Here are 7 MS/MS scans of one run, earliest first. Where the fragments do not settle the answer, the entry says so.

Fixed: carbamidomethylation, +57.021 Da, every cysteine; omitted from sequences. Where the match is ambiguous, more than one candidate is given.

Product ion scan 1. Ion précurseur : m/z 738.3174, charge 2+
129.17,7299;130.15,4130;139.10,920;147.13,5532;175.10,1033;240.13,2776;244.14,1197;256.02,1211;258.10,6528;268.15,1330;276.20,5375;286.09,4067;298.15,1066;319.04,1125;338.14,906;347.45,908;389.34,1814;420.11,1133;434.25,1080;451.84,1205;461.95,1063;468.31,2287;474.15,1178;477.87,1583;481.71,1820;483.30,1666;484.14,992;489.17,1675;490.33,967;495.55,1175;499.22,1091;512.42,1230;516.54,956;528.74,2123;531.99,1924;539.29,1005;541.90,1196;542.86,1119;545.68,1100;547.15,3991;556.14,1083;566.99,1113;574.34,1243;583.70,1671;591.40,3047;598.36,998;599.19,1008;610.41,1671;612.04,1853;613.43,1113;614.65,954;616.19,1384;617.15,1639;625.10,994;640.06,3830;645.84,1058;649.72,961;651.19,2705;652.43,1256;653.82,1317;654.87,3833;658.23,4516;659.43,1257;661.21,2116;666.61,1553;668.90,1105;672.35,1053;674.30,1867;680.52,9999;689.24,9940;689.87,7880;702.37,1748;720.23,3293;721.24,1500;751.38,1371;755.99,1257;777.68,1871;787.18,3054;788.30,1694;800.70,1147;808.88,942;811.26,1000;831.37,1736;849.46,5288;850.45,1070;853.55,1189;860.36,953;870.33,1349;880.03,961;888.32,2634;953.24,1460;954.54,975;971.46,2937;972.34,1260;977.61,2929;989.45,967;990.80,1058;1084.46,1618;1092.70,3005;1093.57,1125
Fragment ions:
ion	m/z
y1-H2O	129.17
y1	147.13
y2	276.20
b3-H3PO4	286.09
y3	389.34
y4	490.33
b4	499.22
y9^2	547.15
y5-NH3	574.34
y5	591.40
y11^2	654.87
b6-H3PO4	658.23
p-H3PO4^2	689.24
y6-H2O	702.37
y6	720.23
y6 isotope	721.24
y7	849.46
y7 isotope	850.45
b8-H3PO4	888.32
y8	977.61
b9-H3PO4	989.45
y9	1092.70
y9 isotope	1093.57
Putative peptide: S(+79.97)SEDKEETTIEK 75%; alternatively SS(+79.97)EDKEETTIEK 25%
Too few site-determining ions to place the modification firmly.
Protein match: Pre-rRNA-processing protein ESF1 (ESF1, Q06344) | Location: 424-435 | Organism: Saccharomyces cerevisiae

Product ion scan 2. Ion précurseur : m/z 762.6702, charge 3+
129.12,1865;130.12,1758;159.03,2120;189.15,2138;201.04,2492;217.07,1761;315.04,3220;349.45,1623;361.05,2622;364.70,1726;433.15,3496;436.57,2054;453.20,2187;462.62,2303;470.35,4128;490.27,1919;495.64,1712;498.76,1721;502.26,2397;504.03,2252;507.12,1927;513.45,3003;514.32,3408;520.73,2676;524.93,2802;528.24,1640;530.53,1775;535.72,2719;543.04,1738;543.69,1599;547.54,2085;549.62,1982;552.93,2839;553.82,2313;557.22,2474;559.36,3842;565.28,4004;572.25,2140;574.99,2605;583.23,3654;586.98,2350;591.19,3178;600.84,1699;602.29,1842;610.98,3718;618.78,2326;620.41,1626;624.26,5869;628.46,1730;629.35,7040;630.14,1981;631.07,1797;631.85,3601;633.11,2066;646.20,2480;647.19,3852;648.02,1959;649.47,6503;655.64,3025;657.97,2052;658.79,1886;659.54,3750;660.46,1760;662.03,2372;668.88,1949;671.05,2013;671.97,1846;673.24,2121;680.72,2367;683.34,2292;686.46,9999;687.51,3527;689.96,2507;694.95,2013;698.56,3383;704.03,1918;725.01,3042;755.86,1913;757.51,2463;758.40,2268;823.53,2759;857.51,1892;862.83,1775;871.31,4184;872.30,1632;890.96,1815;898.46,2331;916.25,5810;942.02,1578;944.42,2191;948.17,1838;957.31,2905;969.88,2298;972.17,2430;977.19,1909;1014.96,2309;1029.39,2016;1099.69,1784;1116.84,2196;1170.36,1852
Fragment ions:
ion	m/z
a2	189.15
b2	217.07
b5	490.27
b10^2	557.22
b13-H3PO4^2	624.26
y5	629.35
b6	646.20
b14-H3PO4^2	659.54
y6	686.46
y6 isotope	687.51
y7	757.51
y8	871.31
y8 isotope	872.30
b9-H3PO4	916.25
y10	1029.39
b11	1170.36
Putative peptide: SEEGSRNS(+79.97)SVGSSANAGPTQQR 35%; alternatively S(+79.97)EEGSRNSSVGSSANAGPTQQR 25%; alternatively SEEGSRNSS(+79.97)VGSSANAGPTQQR 15%; alternatively SEEGS(+79.97)RNSSVGSSANAGPTQQR 15%
Too few site-determining ions to place the modification firmly.
Protein match: Down-regulator of invasive growth 1 (DIG1, Q03063) | Location: 286-307 | Organism: Saccharomyces cerevisiae

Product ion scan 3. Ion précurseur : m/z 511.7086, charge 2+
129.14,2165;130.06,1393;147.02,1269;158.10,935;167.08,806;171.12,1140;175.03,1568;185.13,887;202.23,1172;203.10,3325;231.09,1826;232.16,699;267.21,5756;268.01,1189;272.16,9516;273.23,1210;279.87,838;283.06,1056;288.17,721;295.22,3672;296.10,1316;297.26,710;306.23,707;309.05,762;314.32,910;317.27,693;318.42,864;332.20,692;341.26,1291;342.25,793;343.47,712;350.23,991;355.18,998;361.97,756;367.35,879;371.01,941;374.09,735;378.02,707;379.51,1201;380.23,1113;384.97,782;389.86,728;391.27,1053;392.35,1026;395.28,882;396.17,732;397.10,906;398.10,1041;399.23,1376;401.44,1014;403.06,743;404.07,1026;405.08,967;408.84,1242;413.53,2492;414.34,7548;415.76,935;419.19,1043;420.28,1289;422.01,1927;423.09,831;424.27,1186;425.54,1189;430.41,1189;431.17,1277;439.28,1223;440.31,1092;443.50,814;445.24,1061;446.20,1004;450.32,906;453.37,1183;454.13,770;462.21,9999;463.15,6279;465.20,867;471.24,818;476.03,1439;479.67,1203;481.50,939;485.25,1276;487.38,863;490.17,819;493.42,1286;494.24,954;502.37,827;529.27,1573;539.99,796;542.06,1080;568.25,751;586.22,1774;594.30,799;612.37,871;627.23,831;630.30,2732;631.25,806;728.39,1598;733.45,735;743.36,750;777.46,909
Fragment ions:
ion	m/z
y1	175.03
a2	267.21
y2	272.16
b2	295.22
y3-H3PO4	341.26
y3	439.28
b4-H2O	465.20
y5-H3PO4	529.27
y5	627.23
y6-H3PO4	630.30
y6-H3PO4 isotope	631.25
y6	728.39
b6-H2O	733.45
y7-H3PO4	777.46
Putative peptide: M(+15.99)FTSTS(+79.97)PR 95%
Molecular formula: C39H64N11O17PS | Bonds covered: 5 of 7 | Protein match: Dicarboxylic amino acid permease (DIP5, P53388) | Location: 8-15 | Organism: Saccharomyces cerevisiae | Order not shown by the fragments: M1-F2, S4-T5

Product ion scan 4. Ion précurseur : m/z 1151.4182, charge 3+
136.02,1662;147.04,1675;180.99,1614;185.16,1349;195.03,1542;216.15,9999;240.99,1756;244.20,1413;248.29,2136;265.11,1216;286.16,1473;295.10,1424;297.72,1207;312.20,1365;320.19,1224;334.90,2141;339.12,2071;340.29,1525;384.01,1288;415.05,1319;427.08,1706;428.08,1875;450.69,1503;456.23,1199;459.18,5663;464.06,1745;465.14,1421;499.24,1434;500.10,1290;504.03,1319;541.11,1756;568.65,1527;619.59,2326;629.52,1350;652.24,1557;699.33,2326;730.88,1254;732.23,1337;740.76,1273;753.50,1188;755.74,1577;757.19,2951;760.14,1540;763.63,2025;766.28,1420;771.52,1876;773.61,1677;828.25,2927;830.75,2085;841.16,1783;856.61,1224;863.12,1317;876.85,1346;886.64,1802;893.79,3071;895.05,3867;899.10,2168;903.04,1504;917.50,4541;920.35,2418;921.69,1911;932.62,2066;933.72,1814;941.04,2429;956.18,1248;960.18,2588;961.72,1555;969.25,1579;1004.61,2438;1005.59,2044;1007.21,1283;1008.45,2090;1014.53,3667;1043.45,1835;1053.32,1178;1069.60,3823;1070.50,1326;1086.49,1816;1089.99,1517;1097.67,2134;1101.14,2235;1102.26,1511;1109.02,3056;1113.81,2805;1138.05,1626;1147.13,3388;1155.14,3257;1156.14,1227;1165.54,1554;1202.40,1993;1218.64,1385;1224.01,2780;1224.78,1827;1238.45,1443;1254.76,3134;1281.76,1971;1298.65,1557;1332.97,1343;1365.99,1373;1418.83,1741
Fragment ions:
ion	m/z
Y immonium	136.02
y1	147.04
y2	248.29
a3	339.12
b5-H3PO4	499.24
y5	619.59
b12-H3PO4^2	629.52
y8	917.50
y9	1004.61
y11	1254.76
Putative peptide: S(+79.97)QADDEEGDGDRESDS(+79.97)DDDSYSPSNKNETK 20%; alternatively S(+79.97)QADDEEGDGDRES(+79.97)DSDDDSYSPSNKNETK 20%; alternatively SQADDEEGDGDRES(+79.97)DS(+79.97)DDDSYSPSNKNETK 15%; alternatively SQADDEEGDGDRESDSDDDS(+79.97)YS(+79.97)PSNKNETK 10%
Too few site-determining ions to place the modification firmly.

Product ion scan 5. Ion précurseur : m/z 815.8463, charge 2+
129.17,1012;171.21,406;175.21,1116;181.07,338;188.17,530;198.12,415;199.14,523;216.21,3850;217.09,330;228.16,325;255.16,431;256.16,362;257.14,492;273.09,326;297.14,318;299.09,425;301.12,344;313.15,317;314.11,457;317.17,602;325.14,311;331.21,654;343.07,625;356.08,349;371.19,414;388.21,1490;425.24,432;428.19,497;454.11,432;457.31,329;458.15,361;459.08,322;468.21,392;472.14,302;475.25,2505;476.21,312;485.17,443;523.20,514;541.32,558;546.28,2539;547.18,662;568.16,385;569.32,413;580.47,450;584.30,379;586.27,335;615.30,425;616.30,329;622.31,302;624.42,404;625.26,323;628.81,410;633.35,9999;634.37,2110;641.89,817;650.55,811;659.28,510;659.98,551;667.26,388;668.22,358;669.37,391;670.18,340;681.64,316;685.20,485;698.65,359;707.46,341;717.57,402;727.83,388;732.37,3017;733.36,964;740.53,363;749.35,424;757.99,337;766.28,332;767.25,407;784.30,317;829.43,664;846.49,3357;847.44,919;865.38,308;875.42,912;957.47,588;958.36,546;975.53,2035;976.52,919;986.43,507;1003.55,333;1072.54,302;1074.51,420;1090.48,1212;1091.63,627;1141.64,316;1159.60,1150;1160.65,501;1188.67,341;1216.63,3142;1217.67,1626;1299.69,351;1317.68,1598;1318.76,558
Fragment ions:
ion	m/z
y1	175.21
a2	188.17
b2-H2O	198.12
b2-NH3	199.14
b2	216.21
y2-NH3	257.14
b3-H2O	299.09
b3	317.17
y3	331.21
b4-H2O	356.08
y4-NH3	371.19
y4	388.21
y5-H2O	457.31
y5	475.25
y5 isotope	476.21
b5-H2O	523.20
y6	546.28
y6 isotope	547.18
y7-H2O	615.30
y7	633.35
y7 isotope	634.37
y8	732.37
y8 isotope	733.36
b7-H2O	767.25
y9-NH3	829.43
y9	846.49
y9 isotope	847.44
y10-H2O	957.47
y10	975.53
y10 isotope	976.52
y11-H2O	1072.54
y11	1090.48
y11 isotope	1091.63
y12-H3PO4	1159.60
y12-H3PO4 isotope	1160.65
y13-H3PO4	1216.63
y13-H3PO4 isotope	1217.67
y14-H3PO4	1317.68
y14-H3PO4 isotope	1318.76
Putative peptide: TNTGS(+79.97)DENVSASGGVR 95%
Molecular formula: C59H100N21O31P | Bonds covered: 12 of 15 | Protein match: G protein-coupled receptor GPR1 (GPR1, Q12361) | Location: 369-384 | Organism: Saccharomyces cerevisiae | Order not shown by the fragments: T1-N2, G4-S5, G14-V15

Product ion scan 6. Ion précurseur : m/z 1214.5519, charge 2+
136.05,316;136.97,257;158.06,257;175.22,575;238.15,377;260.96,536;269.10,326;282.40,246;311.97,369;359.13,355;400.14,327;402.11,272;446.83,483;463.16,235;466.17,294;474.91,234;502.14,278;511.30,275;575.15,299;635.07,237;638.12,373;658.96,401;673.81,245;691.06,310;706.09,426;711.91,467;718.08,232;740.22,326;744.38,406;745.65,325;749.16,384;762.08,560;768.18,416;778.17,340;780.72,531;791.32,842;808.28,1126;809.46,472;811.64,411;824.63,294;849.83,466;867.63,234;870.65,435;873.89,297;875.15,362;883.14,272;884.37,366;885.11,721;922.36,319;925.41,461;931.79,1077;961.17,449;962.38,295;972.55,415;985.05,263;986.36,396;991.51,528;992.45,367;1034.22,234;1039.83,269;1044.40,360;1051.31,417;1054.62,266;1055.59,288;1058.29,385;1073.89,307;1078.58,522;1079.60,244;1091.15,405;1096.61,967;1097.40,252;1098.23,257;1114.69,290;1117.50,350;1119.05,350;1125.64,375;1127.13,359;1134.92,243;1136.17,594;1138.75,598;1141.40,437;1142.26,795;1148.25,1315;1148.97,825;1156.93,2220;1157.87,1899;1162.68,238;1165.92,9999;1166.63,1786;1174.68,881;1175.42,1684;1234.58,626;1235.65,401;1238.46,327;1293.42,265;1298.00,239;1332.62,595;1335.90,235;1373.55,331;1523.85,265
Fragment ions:
ion	m/z
y1	175.22
b3	359.13
y8-NH3	791.32
y8 or b8-H3PO4	808.28
b9-NH3	986.36
y11	1096.61
p-H3PO4^2	1165.92
b12-H3PO4	1234.58
b12-H3PO4 isotope	1235.65
b12	1332.62
Putative peptide: RSDSGVHS(+79.97)PITDNSSVASSTTSR 60%; alternatively RSDS(+79.97)GVHSPITDNSSVASSTTSR 20%; alternatively RSDSGVHSPIT(+79.97)DNSSVASSTTSR 10%
Too few site-determining ions to place the modification firmly.
Protein match: Resistance to glucose repression protein 1 (REG1, Q00816) | Location: 569-591 | Organism: Saccharomyces cerevisiae

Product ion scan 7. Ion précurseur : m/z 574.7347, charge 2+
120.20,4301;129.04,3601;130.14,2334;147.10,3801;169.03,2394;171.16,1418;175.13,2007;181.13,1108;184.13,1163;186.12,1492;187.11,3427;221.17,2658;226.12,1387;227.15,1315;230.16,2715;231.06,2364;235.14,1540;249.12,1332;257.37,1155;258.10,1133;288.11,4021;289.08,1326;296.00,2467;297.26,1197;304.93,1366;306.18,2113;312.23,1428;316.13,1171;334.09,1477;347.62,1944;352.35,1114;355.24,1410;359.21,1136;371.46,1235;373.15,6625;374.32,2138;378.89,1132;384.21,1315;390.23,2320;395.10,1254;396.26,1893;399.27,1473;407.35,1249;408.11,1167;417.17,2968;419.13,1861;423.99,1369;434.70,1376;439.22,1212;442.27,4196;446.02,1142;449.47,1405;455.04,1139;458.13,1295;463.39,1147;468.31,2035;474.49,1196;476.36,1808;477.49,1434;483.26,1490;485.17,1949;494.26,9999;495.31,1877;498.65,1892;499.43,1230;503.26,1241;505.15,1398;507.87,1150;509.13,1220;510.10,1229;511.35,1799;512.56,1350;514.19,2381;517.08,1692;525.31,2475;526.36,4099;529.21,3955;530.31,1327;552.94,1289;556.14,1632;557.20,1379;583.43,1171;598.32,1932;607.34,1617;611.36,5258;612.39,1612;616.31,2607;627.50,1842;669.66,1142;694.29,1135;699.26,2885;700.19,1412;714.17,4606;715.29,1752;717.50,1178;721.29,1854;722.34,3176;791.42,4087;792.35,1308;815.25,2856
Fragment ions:
ion	m/z
F immonium	120.20
y1-H2O	129.04
y1	147.10
b2-H2O	169.03
b2	187.11
y2-H2O	258.10
a3	306.18
b3-H2O	316.13
b3	334.09
y3	373.15
y3 isotope	374.32
b4-H2O	417.17
y4-H3PO4	442.27
y5-H3PO4	529.21
y5-H3PO4 isotope	530.31
y6-H3PO4	616.31
y6	714.17
y6 isotope	715.29
y7	815.25
Putative peptide: EGFTSSS(+79.97)PEK 95%
Molecular formula: C45H70N11O22P | Bonds covered: 5 of 9 | Protein match: Guanine nucleotide exchange factor LTE1 (LTE1, P07866) | Location: 1139-1148 | Organism: Saccharomyces cerevisiae | Order not shown by the fragments: E1-G2, S5-S7, P8-E9

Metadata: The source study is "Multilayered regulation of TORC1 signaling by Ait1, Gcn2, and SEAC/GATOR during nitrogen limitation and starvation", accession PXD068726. The material is from Saccharomyces cerevisiae. Enzyme used for proteolysis: trypsin. The instrument was Orbitrap Fusion Lumos. Low-resolution MS/MS; allow 0.5 m/z on fragment masses.